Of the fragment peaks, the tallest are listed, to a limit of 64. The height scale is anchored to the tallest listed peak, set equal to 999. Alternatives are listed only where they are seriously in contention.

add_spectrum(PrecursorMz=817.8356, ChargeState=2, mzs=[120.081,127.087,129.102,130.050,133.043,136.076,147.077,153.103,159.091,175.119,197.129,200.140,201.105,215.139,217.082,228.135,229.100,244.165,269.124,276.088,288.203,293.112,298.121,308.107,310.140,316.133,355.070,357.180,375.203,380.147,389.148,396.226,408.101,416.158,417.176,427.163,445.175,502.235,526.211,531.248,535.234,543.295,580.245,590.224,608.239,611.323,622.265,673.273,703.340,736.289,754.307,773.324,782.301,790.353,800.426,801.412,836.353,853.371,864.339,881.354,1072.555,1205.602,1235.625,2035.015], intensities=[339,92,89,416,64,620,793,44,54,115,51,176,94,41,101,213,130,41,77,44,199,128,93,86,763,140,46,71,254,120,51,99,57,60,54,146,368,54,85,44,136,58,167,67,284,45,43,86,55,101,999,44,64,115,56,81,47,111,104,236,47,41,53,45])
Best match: NLFC[Carbamidomethyl]SC[Carbamidomethyl]VPMSEYQ (99%)
Chemical formula: C69H103N17O23S3
Precursor error: -0.5 ppm
Bonds covered: 9 of 12
Neutral mass: 1633.657 Da
Order taken from the database: N1-L2, P8-M9, S10-E11
Fragment assignments: imm(F) 120.081 | y1-NH3 130.050 | imm(C(cam)) 133.043 | imm(Y) 136.076 | y1 147.077 | internal VP 197.129 | a2 200.140 | internal PM-CO 201.105 | internal SE 217.082 | b2 228.135 | internal PM 229.100 | y2-NH3 293.112 | internal PMS-H2O 298.121 | internal FC[Carbamidomethyl] 308.107 | y2 310.140 | internal PMS 316.133 | b3 375.203 | internal SEY 380.147 | internal C[Carbamidomethyl]SC[Carbamidomethyl] 408.101 | internal PMSE 445.175 | y4 526.211 | b4 535.234 | internal PMSEY 608.239 | b5 622.265 | y6 754.307 | b6 782.301 | y7-NH3 836.353 | y7 853.371 | b7-NH3 864.339

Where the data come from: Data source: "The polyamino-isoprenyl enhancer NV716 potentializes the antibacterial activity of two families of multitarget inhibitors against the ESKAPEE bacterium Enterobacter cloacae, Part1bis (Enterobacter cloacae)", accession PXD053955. Sampled organism(s): Enterobacter cloacae. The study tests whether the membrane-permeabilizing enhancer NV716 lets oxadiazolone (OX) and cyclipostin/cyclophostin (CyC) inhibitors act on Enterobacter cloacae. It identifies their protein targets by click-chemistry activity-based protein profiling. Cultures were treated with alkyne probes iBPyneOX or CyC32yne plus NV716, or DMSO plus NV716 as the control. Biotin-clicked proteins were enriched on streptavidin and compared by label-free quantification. Conditions of this sample: strain: ATCC 23355; material: cell lysate; extract: streptavidin enrichment of click-labelled proteins. The sample was digested using trypsin. Spectrometer: Q Exactive Plus. The software merged each recognised isotope cluster into one peak at charge 1.